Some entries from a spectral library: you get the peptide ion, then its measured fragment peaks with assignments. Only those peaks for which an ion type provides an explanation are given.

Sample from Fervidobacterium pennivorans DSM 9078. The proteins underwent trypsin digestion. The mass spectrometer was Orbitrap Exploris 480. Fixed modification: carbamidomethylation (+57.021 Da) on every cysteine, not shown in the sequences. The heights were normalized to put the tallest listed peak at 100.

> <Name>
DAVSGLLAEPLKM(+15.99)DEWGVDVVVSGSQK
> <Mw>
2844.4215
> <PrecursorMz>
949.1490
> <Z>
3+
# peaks
129.102|67 [y(1)-H2O]  147.113|25 [y(1)]  159.076|28 [a(2)]  159.092|55 [W immonium]  187.071|72 [b(2)]  187.107|16 [internal-VS]  258.145|44 [a(3)]  286.140|39 [b(3)]
339.239|15 [internal-PLK]  373.174|20 [b(4)]  412.183|15 [b(5)-H2O]  419.224|45 [y(4)]  506.257|82 [y(5)]  515.283|14 [a(6)]  543.277|33 [b(6)]  605.325|59 [y(6)]
656.365|29 [b(7)]  704.392|58 [y(7)]  727.397|24 [b(8)]  803.466|27 [y(8)]  914.947|13 [b(17)(2+)]  918.489|100 [y(9)]  963.501|13 [y(18)-CH4SO(2+)]  995.508|28 [y(18)(2+)]
1017.560|22 [y(10)]  1051.011|13 [y(19)-H2O(2+)]  1051.524|22 [y(19)-NH3(2+)]  1074.578|87 [y(11)]  1095.555|18 [y(20)(2+)]  1152.099|15 [y(21)(2+)]  1152.593|37 [y(21)(2+) 13C]  1260.650|35 [y(12)]
1280.676|19 [y(24)(2+)]  1585.799|22 [b(15)]  1586.804|24 [b(15) 13C]
How sure: 95%

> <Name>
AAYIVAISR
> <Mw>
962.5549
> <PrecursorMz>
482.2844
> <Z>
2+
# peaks
136.076|100 [Y immonium]  143.082|5 [b(2)]  175.119|15 [y(1)]  245.125|3 [y(2)-NH3]  306.145|12 [b(3)]  375.235|6 [y(3)]  446.272|17 [y(4)]  545.340|36 [y(5)]
658.424|16 [y(6)]  821.488|8 [y(7)]
How sure: 99%

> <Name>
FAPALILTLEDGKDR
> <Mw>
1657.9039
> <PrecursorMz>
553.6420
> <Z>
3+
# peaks
120.081|100 [F immonium]  141.102|30 [internal-AP-CO]  157.133|4 [internal-AL-CO]  169.097|57 [internal-AP]  175.118|15 [y(1)]  185.128|7 [internal-AL]  187.144|5 [internal-LT-CO]  191.118|47 [a(2)]
199.180|14 [internal-LI-CO]  215.139|4 [internal-LT]  219.112|20 [b(2)]  227.175|15 [internal-LI]  238.134|5 [y(4)(2+)]  282.180|43 [internal-PAL]  290.145|3 [y(2)]  295.647|3 [y(5)(2+)]
298.212|7 [internal-ALI]  328.222|2 [internal-ILT]  340.261|2 [internal-LIL]  351.163|4 [y(6)-H2O(2+)]  353.219|2 [internal-APAL]  360.170|2 [y(6)(2+)]  395.265|21 [internal-PALI]  416.709|4 [y(7)(2+)]
458.232|3 [y(4)-NH3]  467.237|9 [y(8)(2+)]  475.261|23 [y(4)]  480.939|21 [y(13)(3+)]  523.776|21 [y(9)(2+)]  571.810|2 [y(10)-NH3(2+)]  580.318|10 [y(10)(2+)]  590.289|21 [y(5)]
609.398|5 [internal-PALILT]  636.859|15 [y(11)(2+)]  672.378|8 [y(12)(2+)]  672.880|9 [y(12)(2+) 13C]  701.316|6 [y(6)-H2O]  719.329|32 [y(6)]  832.415|23 [y(7)]  915.447|2 [y(8)-H2O]
933.460|47 [y(8)]  1028.540|3 [y(9)-H2O]  1029.535|3 [y(9)-H2O 13C]  1046.547|47 [y(9)]  1159.628|15 [y(10)]  1272.711|5 [y(11)]  1343.747|2 [y(12)]
How sure: 99%

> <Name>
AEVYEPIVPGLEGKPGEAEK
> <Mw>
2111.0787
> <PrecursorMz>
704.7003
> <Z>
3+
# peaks
129.102|24 [y(1)-H2O]  136.076|22 [Y immonium]  147.113|7 [y(1)]  155.082|8 [internal-PG]  173.092|23 [a(2)]  183.149|34 [internal-PI-CO]  201.087|73 [b(2)]  211.144|67 [internal-PI]
235.144|14 [internal-VY-CO]  263.139|10 [internal-VY]  265.118|4 [internal-YE-CO]  272.164|4 [a(3)]  293.113|14 [internal-YE]  300.155|31 [b(3)]  310.213|28 [internal-PIV]  397.209|7 [internal-PGLE]
582.322|10 [internal-PGLEGK]  606.316|46 [y(12)(2+)]  630.309|26 [y(6)]  655.853|15 [y(13)(2+)]  760.919|13 [y(15)(2+)]  815.430|10 [y(8)]  944.468|6 [y(9)]  1114.571|5 [y(11)]
1211.627|100 [y(12)]  1310.692|6 [y(13)]
How sure: 99%